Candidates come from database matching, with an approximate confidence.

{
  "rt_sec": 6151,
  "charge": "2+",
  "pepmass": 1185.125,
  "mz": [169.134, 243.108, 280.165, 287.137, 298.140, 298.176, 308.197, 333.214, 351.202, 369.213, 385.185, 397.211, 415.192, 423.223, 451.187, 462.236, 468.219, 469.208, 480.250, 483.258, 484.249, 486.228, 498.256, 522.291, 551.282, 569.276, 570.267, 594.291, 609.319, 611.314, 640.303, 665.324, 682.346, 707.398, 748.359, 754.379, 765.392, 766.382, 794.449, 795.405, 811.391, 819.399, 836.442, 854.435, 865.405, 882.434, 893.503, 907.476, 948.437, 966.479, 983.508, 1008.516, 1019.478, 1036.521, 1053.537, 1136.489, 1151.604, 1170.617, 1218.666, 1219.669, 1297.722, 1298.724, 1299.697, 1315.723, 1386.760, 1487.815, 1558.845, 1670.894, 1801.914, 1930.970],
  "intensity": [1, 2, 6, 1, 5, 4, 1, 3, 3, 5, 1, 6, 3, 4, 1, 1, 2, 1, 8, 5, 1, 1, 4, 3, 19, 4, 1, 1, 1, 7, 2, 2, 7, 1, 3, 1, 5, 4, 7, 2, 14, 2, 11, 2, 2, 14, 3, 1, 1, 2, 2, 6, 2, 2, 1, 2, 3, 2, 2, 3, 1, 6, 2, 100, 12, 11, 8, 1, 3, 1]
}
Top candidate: (+42.01)-SAPVTANQATAPPIDVSNLFSVK
Estimated confidence: 99%
PTMs: acetylation on the N-terminus
Calculated monoisotopic mass: 2368.2274 Da
Bond coverage: 12 of 22
Species: Sordaria macrospora
Measured neutral mass: 2368.235 Da
Order not shown by the fragments: S1-P3, A6-Q8, P13-D15, N18-F20, S21-K23
Annotation: 1315.72 [y12]; 551.28 [b6-H2O]; 882.43 [b9]; 811.39 [b8]; 1386.76 [y13]; 1487.82 [y14]; 1558.85 [y15]; 480.25 [b5-H2O]; 611.31 [PVTANQ internal]; 794.45 [y7]; 397.21 [b4]; 1298.72 [y12-NH3]; 280.17 [PVT-H2O internal]; 369.21 [a4]; 298.14 [b3]; 483.26 [PVTAN internal]; 498.26 [b5]; 298.18 [PVT internal]; 423.22 [PPID internal]; 333.21 [y3]; 893.50 [y8]; 415.19 [TANQ internal]; 522.29 [PPIDV internal]; 1219.67 [y11 isotope]; 1218.67 [y11]; 865.41 [b9-NH3]; 854.44 [a9]; 665.32 [b7-H2O]; 243.11 [NQ internal]; 1036.52 [b11-H2O]; 462.24 [SNLF internal]; 609.32 [PPIDVS internal]; 1297.72 [y12-H2O]; 287.14 [TAN internal]; 308.20 [PPI internal]; 707.40 [y6]; 385.19 [ANQA internal]

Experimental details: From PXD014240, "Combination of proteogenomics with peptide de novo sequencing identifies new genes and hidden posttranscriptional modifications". The sample material stems from Sordaria macrospora. Experimental condition: strain: R19027 (wild type); genotype: wild type; genome: PRJNA391581; material: mycelium; time: 7 days; medium: BMM liquid medium; method: trypsin digestion, pH 8. Protein digestion was performed with trypsin.